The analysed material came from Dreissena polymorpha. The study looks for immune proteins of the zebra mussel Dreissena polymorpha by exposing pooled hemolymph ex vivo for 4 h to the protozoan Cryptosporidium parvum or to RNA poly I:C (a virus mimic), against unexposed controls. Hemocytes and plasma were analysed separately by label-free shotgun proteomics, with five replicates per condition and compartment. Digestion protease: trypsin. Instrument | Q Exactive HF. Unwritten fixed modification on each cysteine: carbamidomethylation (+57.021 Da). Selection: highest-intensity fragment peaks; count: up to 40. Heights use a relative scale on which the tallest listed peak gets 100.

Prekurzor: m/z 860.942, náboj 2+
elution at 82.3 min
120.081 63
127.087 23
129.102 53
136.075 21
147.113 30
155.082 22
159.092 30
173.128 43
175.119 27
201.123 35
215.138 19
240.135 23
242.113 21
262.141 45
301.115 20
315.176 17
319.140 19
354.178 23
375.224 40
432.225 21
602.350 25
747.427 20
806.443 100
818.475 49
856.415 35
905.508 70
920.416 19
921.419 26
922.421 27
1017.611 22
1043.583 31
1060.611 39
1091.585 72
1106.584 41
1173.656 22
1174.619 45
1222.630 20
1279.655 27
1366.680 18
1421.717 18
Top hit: unassigned
Measured neutral mass: 1719.869 Da